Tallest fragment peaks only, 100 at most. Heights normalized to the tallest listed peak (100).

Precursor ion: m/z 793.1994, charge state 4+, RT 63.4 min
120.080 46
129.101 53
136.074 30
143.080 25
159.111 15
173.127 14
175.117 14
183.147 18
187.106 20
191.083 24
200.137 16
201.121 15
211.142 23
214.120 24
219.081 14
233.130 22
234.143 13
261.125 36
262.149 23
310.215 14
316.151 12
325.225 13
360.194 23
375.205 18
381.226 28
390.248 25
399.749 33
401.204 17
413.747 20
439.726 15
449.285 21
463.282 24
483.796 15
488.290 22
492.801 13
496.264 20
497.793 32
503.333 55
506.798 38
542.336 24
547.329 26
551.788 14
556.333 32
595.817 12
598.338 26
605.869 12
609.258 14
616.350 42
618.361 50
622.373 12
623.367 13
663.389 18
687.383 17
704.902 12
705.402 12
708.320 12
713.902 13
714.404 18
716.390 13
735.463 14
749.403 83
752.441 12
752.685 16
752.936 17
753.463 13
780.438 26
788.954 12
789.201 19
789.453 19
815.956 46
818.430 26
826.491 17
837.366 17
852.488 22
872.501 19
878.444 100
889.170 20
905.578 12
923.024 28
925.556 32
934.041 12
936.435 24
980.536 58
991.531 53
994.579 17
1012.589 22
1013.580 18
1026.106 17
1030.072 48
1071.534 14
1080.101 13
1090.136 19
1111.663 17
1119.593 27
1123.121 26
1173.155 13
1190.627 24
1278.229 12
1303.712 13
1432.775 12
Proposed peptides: {"YPVKQPLVSVVDTIAKQLAQIEMDLKSR": 0.98}
Calculated mass: 3168.7581 Da; Protein match: V-type proton ATPase subunit C 2 (ATP6V1C2, Q8NEY4); Residues: 111-138; Protein's organism: Homo sapiens; Neutral mass: 3168.768 Da; Order not fixed by the main ion series: Y1-P2, P6-L7, K26-R28
Fragment assignments:
mz,ion
390.248,y3
503.333,y4
618.361,y5
749.403,y6
375.205,y6(2+)
878.444,y7
439.726,y7(2+)
991.531,y8
496.264,y8(2+)
1119.593,y9
1190.627,y10
595.817,y10(2+)
1303.712,y11
716.390,y12(2+)
780.438,y13(2+)
815.956,y14(2+)
872.501,y15(2+)
923.024,y16(2+)
980.536,y17(2+)
1030.072,y18(2+)
1123.121,y20(2+)
261.125,b2
360.194,b3
488.290,b4
616.350,b5
826.491,b7
413.747,b7(2+)
925.556,b8
463.282,b8(2+)
1012.589,b9
506.798,b9(2+)
1111.663,b10
556.333,b10(2+)
605.869,b11(2+)
713.902,b13(2+)
934.041,b17(2+)
1026.106,b19(2+)
1090.136,b20(2+)
551.788,y9-NH3(2+)
598.338,b5-H2O
994.579,b9-H2O
497.793,b9-H2O(2+)
547.329,b10-H2O(2+)
704.902,b13-H2O(2+)
233.130,a2
310.215,int PLV
316.151,int VDT
325.225,int PVK
401.204,int SVVD
136.074,immonium Y
705.402,b13-H2O(2+) isotope
714.404,b13(2+) isotope

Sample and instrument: Sample organism: Homo sapiens. Proteolysis: trypsin. Ions fragmented via HCD.